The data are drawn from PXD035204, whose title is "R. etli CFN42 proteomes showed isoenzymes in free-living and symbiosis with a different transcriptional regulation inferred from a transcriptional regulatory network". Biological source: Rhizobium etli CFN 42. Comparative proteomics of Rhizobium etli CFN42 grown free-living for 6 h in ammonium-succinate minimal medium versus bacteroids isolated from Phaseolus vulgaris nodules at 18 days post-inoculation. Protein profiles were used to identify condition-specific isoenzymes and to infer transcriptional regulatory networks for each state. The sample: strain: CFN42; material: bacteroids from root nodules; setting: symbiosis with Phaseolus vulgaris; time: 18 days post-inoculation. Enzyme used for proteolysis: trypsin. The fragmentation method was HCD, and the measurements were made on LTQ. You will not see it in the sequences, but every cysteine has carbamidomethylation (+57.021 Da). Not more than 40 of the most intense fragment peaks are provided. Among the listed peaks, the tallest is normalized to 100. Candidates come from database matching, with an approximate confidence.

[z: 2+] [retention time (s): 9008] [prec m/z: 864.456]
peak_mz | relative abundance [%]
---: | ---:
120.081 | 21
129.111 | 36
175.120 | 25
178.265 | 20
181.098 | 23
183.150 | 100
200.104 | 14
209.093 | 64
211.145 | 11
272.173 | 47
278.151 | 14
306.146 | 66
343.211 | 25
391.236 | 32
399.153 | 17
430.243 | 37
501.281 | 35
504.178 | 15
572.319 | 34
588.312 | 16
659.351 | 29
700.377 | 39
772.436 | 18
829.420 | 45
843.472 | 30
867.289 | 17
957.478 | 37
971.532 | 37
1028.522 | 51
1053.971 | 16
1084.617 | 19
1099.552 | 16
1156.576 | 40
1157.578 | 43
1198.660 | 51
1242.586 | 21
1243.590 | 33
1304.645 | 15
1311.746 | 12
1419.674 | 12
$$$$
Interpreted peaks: 175.120 [y1], 399.153 [b4-H2O], 588.312 [y5], 659.351 [y6], 772.436 [y7], 843.472 [y8], 971.532 [y9], 1084.617 [y10], 1198.660 [y11], 1311.746 [y12]
Putative IDs:
* EDATINLQAIAGLNER [0.99]
PTMs: none
Molecular formula: C72H122N22O27
Calculated mass: 1726.8850 Da
Matched intensity: 21%
Backbone bonds with an ion: 9 of 15
Protein match: Urease accessory protein UreG (ureG, Q2K522)
Position in protein: 79-94
Protein's organism: Rhizobium etli
Precursor neutral mass: 1726.897 Da